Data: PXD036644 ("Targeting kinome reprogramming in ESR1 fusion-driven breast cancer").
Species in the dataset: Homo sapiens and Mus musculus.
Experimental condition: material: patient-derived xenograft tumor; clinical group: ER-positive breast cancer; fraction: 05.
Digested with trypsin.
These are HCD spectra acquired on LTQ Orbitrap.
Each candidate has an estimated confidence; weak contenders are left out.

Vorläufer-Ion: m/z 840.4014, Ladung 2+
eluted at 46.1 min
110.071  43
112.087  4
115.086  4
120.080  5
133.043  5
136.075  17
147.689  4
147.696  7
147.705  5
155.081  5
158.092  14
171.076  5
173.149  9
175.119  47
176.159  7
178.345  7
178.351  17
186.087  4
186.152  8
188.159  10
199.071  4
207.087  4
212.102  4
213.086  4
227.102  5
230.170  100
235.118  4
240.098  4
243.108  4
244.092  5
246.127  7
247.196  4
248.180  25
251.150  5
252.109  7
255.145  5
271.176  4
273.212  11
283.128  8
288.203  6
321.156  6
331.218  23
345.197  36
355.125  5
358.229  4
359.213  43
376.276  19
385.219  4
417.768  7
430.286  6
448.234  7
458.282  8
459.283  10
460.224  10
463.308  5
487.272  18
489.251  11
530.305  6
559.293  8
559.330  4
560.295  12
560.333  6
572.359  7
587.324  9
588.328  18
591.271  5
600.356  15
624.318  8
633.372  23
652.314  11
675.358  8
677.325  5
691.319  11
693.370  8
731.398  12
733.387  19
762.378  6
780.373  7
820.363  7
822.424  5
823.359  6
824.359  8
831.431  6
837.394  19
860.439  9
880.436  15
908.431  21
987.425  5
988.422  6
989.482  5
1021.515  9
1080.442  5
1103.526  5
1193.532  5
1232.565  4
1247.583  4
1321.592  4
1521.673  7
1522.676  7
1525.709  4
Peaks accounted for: 175.119 -> y1, 288.203 -> y2, 448.234 -> y3, 691.319 -> y5, 820.363 -> y6, 1080.442 -> y8, 1193.532 -> y9, 1321.592 -> y10, 359.213 -> b1, 487.272 -> b2, 600.356 -> b3, 731.398 -> b4, 860.439 -> b5, 989.482 -> b6, 1103.526 -> b7, 1232.565 -> b8, 158.092 -> y1-NH3, 271.176 -> y2-NH3, 331.218 -> a1, 572.359 -> a3, 112.087 -> immonium R-NH3, 133.043 -> immonium C(cam), 230.170 -> whole tag
Likeliest peptide: (+229.16)-EQLMEENEC(+57.02)LR - 99%
PTMs: a TMT 6/10/11-plex tag on the N-terminus and carbamidomethylation on C9
Precursor mass error: +1.5 ppm
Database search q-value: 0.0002
Source protein: Bridge-like lipid transfer protein family member 3B (Bltp3b, A2RSJ4)
Protein positions: 1418-1428
Species: Mus musculus
Observed mass: 1678.788 Da
Order not fixed by the main ion series: none